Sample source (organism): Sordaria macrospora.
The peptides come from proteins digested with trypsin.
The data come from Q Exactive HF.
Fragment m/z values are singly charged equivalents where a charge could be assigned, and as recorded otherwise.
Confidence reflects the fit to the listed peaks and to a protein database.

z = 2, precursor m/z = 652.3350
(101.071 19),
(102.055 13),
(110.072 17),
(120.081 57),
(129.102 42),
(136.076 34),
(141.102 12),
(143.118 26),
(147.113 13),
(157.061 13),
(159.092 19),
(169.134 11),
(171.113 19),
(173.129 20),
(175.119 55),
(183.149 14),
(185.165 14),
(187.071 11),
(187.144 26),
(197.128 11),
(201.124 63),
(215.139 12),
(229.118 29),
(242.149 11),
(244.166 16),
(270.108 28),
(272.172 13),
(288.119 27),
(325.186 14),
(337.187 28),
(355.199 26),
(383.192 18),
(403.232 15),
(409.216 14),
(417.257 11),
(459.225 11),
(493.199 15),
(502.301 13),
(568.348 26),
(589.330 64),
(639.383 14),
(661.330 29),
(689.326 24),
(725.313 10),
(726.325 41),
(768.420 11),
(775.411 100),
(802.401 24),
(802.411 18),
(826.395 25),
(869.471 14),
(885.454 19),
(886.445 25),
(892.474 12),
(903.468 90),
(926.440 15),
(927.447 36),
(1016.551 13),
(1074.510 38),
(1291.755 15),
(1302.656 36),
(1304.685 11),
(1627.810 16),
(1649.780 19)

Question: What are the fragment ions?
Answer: 175.119 -> y1, 403.232 -> y3, 502.301 -> y4, 589.330 -> y5, 775.411 -> y6, 903.468 -> y7, 1016.551 -> y8, 187.071 -> b2, 288.119 -> b3, 885.454 -> y7-H2O, 886.445 -> y7-NH3, 270.108 -> b3-H2O, 383.192 -> b4-H2O, 102.055 -> a1, 101.071 -> imm. Q, 159.092 -> imm. W

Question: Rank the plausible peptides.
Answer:
  EGTIQWSVIDR (confidence 0.99)

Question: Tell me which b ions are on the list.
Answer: b2 and b3.

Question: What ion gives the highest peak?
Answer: The peak at m/z 775.411 is the ion y6, which here means the last 6 residues (WSVIDR), charge 1+.